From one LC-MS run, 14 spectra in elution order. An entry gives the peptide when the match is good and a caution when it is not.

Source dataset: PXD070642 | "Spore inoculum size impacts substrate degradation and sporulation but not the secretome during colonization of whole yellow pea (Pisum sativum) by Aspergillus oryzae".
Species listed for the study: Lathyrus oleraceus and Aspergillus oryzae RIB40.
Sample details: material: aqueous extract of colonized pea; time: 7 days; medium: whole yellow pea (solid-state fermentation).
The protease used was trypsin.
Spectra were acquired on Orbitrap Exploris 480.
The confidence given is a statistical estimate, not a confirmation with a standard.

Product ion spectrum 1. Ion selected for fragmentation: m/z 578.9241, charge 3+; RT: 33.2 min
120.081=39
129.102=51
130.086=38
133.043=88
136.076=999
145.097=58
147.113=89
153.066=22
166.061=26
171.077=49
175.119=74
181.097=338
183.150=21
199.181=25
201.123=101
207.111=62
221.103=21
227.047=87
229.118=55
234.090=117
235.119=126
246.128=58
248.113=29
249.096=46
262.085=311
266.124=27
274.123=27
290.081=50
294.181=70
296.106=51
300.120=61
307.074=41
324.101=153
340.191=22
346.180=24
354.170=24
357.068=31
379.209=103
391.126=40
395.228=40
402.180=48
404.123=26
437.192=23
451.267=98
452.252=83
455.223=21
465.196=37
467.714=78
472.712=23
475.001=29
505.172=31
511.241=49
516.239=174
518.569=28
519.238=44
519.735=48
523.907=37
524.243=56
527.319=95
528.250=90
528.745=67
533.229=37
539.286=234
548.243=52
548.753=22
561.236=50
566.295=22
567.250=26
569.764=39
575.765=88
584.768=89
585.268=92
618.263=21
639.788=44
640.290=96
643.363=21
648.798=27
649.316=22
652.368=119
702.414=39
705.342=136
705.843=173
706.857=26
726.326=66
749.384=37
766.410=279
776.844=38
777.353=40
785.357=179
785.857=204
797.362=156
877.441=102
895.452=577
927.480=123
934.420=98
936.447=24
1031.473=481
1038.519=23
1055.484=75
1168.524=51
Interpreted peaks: 175.119 (y(1) +R), 451.267 (y(3) +LY), 566.295 (y(4) +D), 726.326 (y(5) +C(cam)), 797.362 (y(6) +A), 934.420 (y(7) +H), 467.714 (y(7) 2+), 1031.473 (y(8) +P), 516.239 (y(8) 2+), 1168.524 (y(9) +H), 584.768 (y(9) 2+), 648.798 (y(10) 2+ +Q), 705.342 (y(11) 2+ +L), 785.357 (y(12) 2+ +C(cam)), 523.907 (y(12) 3+), 324.101 (b(2) +YC(cam)), 575.765 (y(9)-H2O 2+), 639.788 (y(10)-H2O 2+), 640.290 (y(10)-NH3 2+), 776.844 (y(12)-NH3 2+), 296.106 (a(2)), 379.209 (int(LQH)), 402.180 (int(C(cam)LQ)), 133.043 (Imm-C(cam)), 136.076 (Imm-Y), 524.243 (y(12) 3+ 13C), 585.268 (y(9) 2+ 13C), 705.843 (y(11) 2+ 13C), 785.857 (y(12) 2+ 13C)
Possible peptides:
* YC(cam)LQHPHAC(cam)DLYR at M+2 | 90%
PTMs: carbamidomethylation on C2 and carbamidomethylation on C9
Formula: C75H109N23O21S2
Observed mass: 1733.750 Da (M+2 peak)
Residues whose order the peaks leave open: L11-Y12

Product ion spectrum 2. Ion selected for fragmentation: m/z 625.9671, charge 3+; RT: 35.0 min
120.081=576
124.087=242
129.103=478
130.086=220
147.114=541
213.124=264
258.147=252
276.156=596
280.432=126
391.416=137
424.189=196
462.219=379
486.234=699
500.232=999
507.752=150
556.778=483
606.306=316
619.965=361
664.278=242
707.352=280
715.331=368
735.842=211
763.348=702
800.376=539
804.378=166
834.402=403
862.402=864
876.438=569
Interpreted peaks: 147.114 (y(1) +K), 276.156 (y(2) +E), 462.219 (y(4) +GE), 664.278 (y(6) +SD), 763.348 (y(7) +V), 876.438 (y(8) +L), 715.331 (b(6)), 862.402 (b(7) +F), 500.232 (b(8) 2+ +H), 556.778 (b(9) 2+ +L), 606.306 (b(10) 2+ +V), 707.352 (b(12) 2+ +SD), 735.842 (b(13) 2+ +G), 800.376 (b(14) 2+ +E), 129.103 (y(1)-H2O), 130.086 (y(1)-NH3), 258.147 (y(2)-H2O), 834.402 (a(7)), 619.965 (parent-NH3 3+), 120.081 (Imm-F)
Possible peptides:
* RINC(cam)GNFHLVSDGEEK at M+1 | 99%
PTMs: carbamidomethylation on C4
Formula: C78H123N25O27S
Observed mass: 1874.879 Da (M+1 peak)
Residues whose order the peaks leave open: R1-N6, S11-D12

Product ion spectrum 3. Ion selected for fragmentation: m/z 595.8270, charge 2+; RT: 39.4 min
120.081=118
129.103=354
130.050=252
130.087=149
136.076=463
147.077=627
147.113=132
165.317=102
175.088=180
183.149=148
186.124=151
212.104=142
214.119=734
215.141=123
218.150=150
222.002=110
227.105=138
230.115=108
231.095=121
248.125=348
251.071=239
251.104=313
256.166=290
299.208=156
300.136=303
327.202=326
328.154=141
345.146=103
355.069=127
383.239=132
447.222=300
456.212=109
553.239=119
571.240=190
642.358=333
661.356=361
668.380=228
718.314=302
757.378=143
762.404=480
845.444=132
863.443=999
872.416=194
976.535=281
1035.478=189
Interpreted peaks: 147.113 (y(1) +K), 218.150 (y(2) +A), 447.222 (y(5) +GGD), 661.356 (y(7) +TL), 762.404 (y(8) +T), 863.443 (y(9) +T), 976.535 (y(10) +I), 214.119 (b(3) +GGV), 327.202 (b(4) +I), 129.103 (y(1)-H2O), 130.087 (y(1)-NH3), 845.444 (y(9)-H2O), 186.124 (a(3)), 299.208 (a(4))
Possible peptides:
* GGVITTTLGGDAK at M+1 | 99%
PTMs: none
Formula: C50H88N14O19
Observed mass: 1189.639 Da (M+1 peak)
Residues whose order the peaks leave open: G1-V3, T7-L8, G9-D11

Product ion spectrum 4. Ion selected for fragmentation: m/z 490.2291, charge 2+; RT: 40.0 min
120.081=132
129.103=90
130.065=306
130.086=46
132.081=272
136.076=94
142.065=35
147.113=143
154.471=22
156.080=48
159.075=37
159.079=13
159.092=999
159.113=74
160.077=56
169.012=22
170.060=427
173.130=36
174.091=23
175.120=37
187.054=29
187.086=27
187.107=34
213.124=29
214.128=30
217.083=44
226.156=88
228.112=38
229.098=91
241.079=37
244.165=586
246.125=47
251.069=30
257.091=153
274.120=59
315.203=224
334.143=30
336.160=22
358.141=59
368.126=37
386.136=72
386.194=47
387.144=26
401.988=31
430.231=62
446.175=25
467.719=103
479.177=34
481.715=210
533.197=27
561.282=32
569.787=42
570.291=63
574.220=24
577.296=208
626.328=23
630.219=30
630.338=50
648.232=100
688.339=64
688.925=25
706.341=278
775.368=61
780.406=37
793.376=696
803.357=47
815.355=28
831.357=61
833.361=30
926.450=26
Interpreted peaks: 147.113 (y(1) +K), 244.165 (y(2) +P), 315.203 (y(3) +A), 430.231 (y(4) +D), 577.296 (y(5) +F), 706.341 (y(6) +E), 793.376 (y(7) +S), 274.120 (b(2) +WS), 833.361 (b(7)), 129.103 (y(1)-H2O), 130.086 (y(1)-NH3), 226.156 (y(2)-H2O), 688.339 (y(6)-H2O), 775.368 (y(7)-H2O), 246.125 (a(2)), 481.715 (parent-NH3 2+), 217.083 (int(SE)), 479.177 (int(SEFD)), 120.081 (Imm-F), 159.092 (Imm-W)
Possible peptides:
* WSEFDAPK | 99%
PTMs: none
Formula: C46H62N10O14
Observed mass: 978.444 Da
Residues whose order the peaks leave open: none

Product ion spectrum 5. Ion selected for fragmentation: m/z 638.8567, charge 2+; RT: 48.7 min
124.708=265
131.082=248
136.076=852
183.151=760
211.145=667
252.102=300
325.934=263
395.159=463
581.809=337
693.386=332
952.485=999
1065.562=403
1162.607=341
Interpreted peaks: 952.485 (y(8)), 1065.562 (y(9) +I), 1162.607 (y(10) +P), 581.809 (y(10) 2+), 211.145 (b(2) +LP), 183.151 (a(2)), 136.076 (Imm-Y)
Possible peptides:
* LPISATYNQLR at M+1 | 85%
PTMs: none
Formula: C57H94N16O17
Observed mass: 1275.699 Da (M+1 peak)
Residues whose order the peaks leave open: S4-R11

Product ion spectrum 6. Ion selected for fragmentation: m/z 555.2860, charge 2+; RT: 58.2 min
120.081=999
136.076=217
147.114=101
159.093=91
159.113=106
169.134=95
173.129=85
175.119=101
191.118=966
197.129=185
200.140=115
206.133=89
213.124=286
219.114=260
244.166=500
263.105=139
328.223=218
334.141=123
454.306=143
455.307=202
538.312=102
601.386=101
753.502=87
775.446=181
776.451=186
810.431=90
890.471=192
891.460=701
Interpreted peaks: 147.114 (y(1) +K), 244.166 (y(2) +P), 454.306 (y(4) +PL), 601.386 (y(5) +F), 775.446 (y(7) +SS), 890.471 (y(8) +D), 219.114 (b(2) +AF), 334.141 (b(3) +D), 191.118 (a(2)), 263.105 (int(FD)), 120.081 (Imm-F), 776.451 (y(7) 13C)
Possible peptides:
* AFDSSFPLPK at M+1 | 99%
PTMs: none
Formula: C53H77N11O15
Observed mass: 1108.557 Da (M+1 peak)
Residues whose order the peaks leave open: A1-F2, P7-L8

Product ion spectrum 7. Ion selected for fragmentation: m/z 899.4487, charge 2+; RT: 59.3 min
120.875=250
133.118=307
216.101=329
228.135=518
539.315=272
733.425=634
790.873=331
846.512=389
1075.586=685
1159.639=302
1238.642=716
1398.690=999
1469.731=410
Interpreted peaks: 733.425 (y(7)), 846.512 (y(8) +L), 1075.586 (y(10) +ND), 1238.642 (y(11) +Y), 1398.690 (y(12) +C(cam)), 1469.731 (y(13) +A), 228.135 (b(2) +LN), 216.101 (int(NT))
Possible peptides:
* LNTAC(cam)YNDLGSLTLSR | 90%
PTMs: carbamidomethylation on C5
Formula: C75H124N22O27S
Observed mass: 1796.883 Da
Residues whose order the peaks leave open: L1-N2, N7-D8, G10-R16

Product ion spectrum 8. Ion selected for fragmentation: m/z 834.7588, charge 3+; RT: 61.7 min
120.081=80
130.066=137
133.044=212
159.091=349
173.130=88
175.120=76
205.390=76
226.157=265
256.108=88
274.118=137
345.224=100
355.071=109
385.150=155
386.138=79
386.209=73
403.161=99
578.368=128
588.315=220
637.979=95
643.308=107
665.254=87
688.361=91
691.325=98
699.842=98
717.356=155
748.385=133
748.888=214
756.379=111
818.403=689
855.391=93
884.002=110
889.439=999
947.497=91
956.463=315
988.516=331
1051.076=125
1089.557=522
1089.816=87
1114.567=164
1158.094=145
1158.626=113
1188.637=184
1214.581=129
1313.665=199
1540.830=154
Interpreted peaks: 175.120 (y(1) +R), 345.224 (y(3) +VA), 588.315 (y(5) +QD), 717.356 (y(6) +E), 818.403 (y(7) +T), 889.439 (y(8) +A), 988.516 (y(9) +V), 1089.557 (y(10) +T), 1188.637 (y(11) +V), 1540.830 (y(15)), 1114.567 (y(21) 2+), 1158.094 (y(22) 2+ +S), 274.118 (b(2) +WS), 403.161 (b(3) +E), 665.254 (b(5) +FD), 1214.581 (b(11)), 1313.665 (b(12) +V), 256.108 (b(2)-H2O), 385.150 (b(3)-H2O), 748.385 (b(14)-H2O 2+), 748.888 (b(14)-NH3 2+), 226.157 (int(PK)), 578.368 (int(PKPGVV)), 120.081 (Imm-F), 159.091 (Imm-W)
Possible peptides:
* WSEFDAPKPGVVVTVATEQDVAR at M+1 | 99%
PTMs: none
Formula: C112H173N29O36
Observed mass: 2501.255 Da (M+1 peak)
Residues whose order the peaks leave open: F4-D5, A6-K8, P9-V11, Q19-D20, V21-A22

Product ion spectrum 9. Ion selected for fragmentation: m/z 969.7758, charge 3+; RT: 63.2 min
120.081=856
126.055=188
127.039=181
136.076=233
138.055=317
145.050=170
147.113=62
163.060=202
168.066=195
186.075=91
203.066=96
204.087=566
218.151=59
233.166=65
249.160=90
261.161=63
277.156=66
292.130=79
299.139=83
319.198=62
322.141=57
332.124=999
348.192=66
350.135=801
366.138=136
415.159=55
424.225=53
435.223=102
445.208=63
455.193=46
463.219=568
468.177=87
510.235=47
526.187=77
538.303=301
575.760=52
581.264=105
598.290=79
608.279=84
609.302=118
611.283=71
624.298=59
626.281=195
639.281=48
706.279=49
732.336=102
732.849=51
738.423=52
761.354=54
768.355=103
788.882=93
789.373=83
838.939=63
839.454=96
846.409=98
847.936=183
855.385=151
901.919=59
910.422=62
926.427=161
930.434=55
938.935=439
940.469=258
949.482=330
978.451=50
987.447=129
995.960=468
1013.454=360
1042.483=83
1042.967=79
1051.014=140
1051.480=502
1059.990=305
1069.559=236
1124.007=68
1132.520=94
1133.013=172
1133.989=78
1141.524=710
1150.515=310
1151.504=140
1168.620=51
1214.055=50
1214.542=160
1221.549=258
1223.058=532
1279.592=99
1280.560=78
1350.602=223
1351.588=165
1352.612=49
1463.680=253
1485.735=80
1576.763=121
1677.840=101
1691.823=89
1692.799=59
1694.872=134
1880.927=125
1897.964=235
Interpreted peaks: 147.113 (y(1) +K), 218.151 (y(2) +A), 319.198 (y(3) +T), 624.298 (y(5) +SW(diox)), 768.355 (y(7) +GS), 855.385 (y(8) +S), 926.427 (y(9) +A), 1013.454 (y(10) +S), 1150.515 (y(11) +H), 575.760 (y(11) 2+), 1221.549 (y(12) +A), 611.283 (y(12) 2+), 1350.602 (y(13) +E), 1463.680 (y(14) +L), 732.336 (y(14) 2+), 1576.763 (y(15) +I), 788.882 (y(15) 2+), 846.409 (y(16) 2+ +D), 910.422 (y(17) 2+ +Q), 938.935 (y(18) 2+ +G), 995.960 (y(19) 2+ +N), 1059.990 (y(20) 2+ +Q), 1141.524 (y(21) 2+ +Y), 1223.058 (y(22) 2+ +Y), 1279.592 (y(23) 2+ +L), 203.066 (b(2) +DS), 350.135 (b(3) +F), 463.219 (b(4) +L), 626.281 (b(5) +Y), 1132.520 (y(11)-H2O), 901.919 (y(17)-NH3 2+), 930.434 (y(18)-NH3 2+), 987.447 (y(19)-NH3 2+), 1051.480 (y(20)-NH3 2+), 1133.013 (y(21)-NH3 2+), 1214.055 (y(22)-H2O 2+), 1214.542 (y(22)-NH3 2+), 332.124 (b(3)-H2O), 445.208 (b(4)-H2O), 608.279 (b(5)-H2O), 1133.989 (b(21)-NH3 2+), 322.141 (a(3)), 435.223 (a(4)), 598.290 (a(5)), 233.166 (int(FL-CO)), 249.160 (int(LY-CO)), 261.161 (int(FL)), 277.156 (int(LY)), 292.130 (int(YQ)), 348.192 (int(SFL)), 415.159 (int(NGQD)), 424.225 (int(FLY)), 455.193 (int(YYQ)), 120.081 (Imm-F), 136.076 (Imm-Y)
Possible peptides:
* DSFLYYQNGQDILEAHSASGSSW(diox)TAK | 85%
PTMs: dioxidation on W23
Formula: C127H183N33O46
Observed mass: 2906.306 Da
Residues whose order the peaks leave open: D1-S2, G20-S21, S22-W23

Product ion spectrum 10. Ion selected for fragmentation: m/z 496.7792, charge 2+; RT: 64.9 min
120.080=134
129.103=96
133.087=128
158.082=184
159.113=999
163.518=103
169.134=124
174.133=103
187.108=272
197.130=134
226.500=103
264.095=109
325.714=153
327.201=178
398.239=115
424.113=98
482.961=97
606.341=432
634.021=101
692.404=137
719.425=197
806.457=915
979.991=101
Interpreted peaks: 606.341 (y(5)), 719.425 (y(6) +L), 806.457 (y(7) +S), 187.108 (b(2) +SV), 159.113 (a(2)), 398.239 (int(LGNL)), 120.080 (Imm-F)
Possible peptides:
* SVSLGNLFR | 75%
Observed mass: 991.544 Da

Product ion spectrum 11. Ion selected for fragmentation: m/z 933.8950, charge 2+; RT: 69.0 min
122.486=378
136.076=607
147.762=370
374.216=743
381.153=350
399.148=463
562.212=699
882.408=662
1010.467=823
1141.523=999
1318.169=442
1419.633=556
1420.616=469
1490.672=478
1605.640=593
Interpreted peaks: 374.216 (y(3) +QAR), 882.408 (y(7)), 1010.467 (y(8) +Q), 1141.523 (y(9) +M), 1605.640 (y(13)), 562.212 (b(5)), 399.148 (int(PDAD)), 136.076 (Imm-Y)
Possible peptides:
* YPDADYMQYVMDQAR at M+1 | 90%
PTMs: none
Formula: C81H116N20O27S2
Observed mass: 1865.775 Da (M+1 peak)
Residues whose order the peaks leave open: Y1-P2, D3-D5, Y9-D12, Q13-R15

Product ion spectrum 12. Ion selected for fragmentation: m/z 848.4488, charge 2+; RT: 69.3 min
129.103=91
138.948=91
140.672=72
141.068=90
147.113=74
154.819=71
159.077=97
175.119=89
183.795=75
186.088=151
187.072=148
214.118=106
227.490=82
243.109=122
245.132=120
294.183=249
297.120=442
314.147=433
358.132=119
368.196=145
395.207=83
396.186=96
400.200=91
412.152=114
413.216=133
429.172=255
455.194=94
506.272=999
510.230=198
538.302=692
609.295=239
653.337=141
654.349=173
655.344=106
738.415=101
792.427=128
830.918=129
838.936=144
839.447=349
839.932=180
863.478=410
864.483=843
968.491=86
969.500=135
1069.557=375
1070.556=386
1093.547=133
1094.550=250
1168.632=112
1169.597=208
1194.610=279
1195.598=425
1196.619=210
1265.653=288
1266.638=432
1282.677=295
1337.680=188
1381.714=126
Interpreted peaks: 147.113 (y(1) +K), 294.183 (y(2) +F), 538.302 (y(4) +PF), 738.415 (y(6) +SL), 1069.557 (y(9) +TET), 1168.632 (y(10) +V), 1282.677 (y(11) +N), 186.088 (b(2) +QG), 314.147 (b(3) +Q), 413.216 (b(4) +V), 129.103 (y(1)-H2O), 1265.653 (y(11)-NH3), 297.120 (b(3)-NH3), 395.207 (b(4)-H2O), 396.186 (b(4)-NH3), 510.230 (b(5)-NH3), 609.295 (b(6)-NH3), 838.936 (parent-H2O 2+), 1070.556 (y(9) 13C)
Possible peptides:
* QGQVNVTETSLPFFK at M+1 | 90%
PTMs: none
Formula: C77H119N19O24
Observed mass: 1694.883 Da (M+1 peak)
Residues whose order the peaks leave open: Q1-G2, T7-T9, S10-L11, P12-F13

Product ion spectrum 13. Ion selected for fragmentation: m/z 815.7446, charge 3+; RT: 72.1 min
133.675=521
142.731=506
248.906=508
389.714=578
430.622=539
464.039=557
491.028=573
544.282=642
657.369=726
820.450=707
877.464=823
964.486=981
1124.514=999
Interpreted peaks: 544.282 (y(5)), 657.369 (y(6) +I), 877.464 (y(8) +GY), 964.486 (y(9) +S), 1124.514 (y(10) +C(cam))
Possible peptides:
* IGHIDVTPFVELC(cam)SGYISPGQR | 60%
Observed mass: 2444.212 Da

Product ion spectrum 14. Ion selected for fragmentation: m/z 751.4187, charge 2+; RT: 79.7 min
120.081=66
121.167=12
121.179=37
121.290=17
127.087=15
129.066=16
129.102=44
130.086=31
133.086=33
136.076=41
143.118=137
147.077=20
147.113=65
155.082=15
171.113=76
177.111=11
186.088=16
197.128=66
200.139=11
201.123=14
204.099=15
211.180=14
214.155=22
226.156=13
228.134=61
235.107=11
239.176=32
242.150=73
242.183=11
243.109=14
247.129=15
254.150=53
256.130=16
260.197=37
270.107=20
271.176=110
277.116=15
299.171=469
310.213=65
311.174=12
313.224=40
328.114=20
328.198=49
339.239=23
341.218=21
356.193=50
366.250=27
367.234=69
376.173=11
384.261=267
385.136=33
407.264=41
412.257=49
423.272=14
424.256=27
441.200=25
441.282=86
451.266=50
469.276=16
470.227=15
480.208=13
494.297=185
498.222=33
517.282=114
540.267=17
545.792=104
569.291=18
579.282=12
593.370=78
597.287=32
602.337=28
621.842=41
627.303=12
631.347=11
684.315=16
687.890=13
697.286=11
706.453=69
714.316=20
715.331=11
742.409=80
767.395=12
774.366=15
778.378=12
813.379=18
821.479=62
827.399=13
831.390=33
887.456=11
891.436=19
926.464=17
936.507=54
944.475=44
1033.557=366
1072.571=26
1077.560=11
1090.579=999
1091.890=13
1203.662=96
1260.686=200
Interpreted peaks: 147.113 (y(1) +K), 260.197 (y(2) +I), 407.264 (y(3) +F), 494.297 (y(4) +S), 593.370 (y(5) +V), 706.453 (y(6) +L), 821.479 (y(7) +D), 936.507 (y(8) +D), 1033.557 (y(9) +P), 517.282 (y(9) 2+), 1090.579 (y(10) +G), 545.792 (y(10) 2+), 1203.662 (y(11) +I), 602.337 (y(11) 2+), 1260.686 (y(12) +G), 129.066 (b(2) +AG), 242.150 (b(3) +I), 299.171 (b(4) +G), 412.257 (b(5) +I), 469.276 (b(6) +G), 129.102 (y(1)-H2O), 130.086 (y(1)-NH3), 1072.571 (y(10)-H2O), 621.842 (y(12)-H2O 2+), 451.266 (b(6)-H2O), 778.378 (b(9)-H2O), 1077.560 (b(12)-H2O), 214.155 (a(3)), 271.176 (a(4)), 384.261 (a(5)), 441.282 (a(6)), 742.409 (parent-H2O 2+), 127.087 (int(GP-CO)), 143.118 (int(GI-CO)), 155.082 (int(GP)), 171.113 (int(GI)), 228.134 (int(GIG)), 235.107 (int(SF)), 270.107 (int(GPD)), 328.114 (int(PDD)), 341.218 (int(GIGI)), 385.136 (int(GPDD)), 441.200 (int(PDDL)), 540.267 (int(PDDLV)), 627.303 (int(PDDLVS)), 120.081 (Imm-F)
Possible peptides:
* AGIGIGPDDLVSFIK | 99%
PTMs: none
Formula: C69H112N16O21
Observed mass: 1500.823 Da
Residues whose order the peaks leave open: A1-G2